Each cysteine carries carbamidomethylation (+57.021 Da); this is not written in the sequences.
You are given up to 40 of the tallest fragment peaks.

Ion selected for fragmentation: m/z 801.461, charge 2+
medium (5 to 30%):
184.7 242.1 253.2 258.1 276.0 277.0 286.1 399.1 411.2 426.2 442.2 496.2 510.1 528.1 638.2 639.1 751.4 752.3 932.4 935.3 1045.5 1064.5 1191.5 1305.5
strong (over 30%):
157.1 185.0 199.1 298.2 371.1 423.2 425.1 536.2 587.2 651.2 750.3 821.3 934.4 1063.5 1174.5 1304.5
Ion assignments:
157.1  a2
185.0  b2
258.1  y2-H2O
276.0  y2
298.2  b3
411.2  b4
423.2  y3
536.2  y4
651.2  y5
750.3  y6
751.4  y6 iso1
821.3  y7
934.4  y8
935.3  y8 iso1
1045.5  y9-H2O
1063.5  y9
1064.5  y9 iso1
1174.5  y10-NH3
1191.5  y10
1304.5  y11
1305.5  y11 iso1
Putative peptide: AIILQELAVDLFEK
Confidence: secure
Also possible: nothing close
PTMs: none
Elemental formula: C75H124N16O22
Theoretical neutral mass: 1600.9076 Da
Matched intensity: 69%
Taxon: Trichodesmium erythraeum
Observed mass: 1600.907 Da

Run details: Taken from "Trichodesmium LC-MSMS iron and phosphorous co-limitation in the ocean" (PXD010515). In terms of species, the sample is from Trichodesmium erythraeum IMS101. The sample: strain: IMS101. Cleaved with trypsin. The measurements were made on Orbitrap Fusion. The fragment scans are low resolution (about ±0.5 m/z).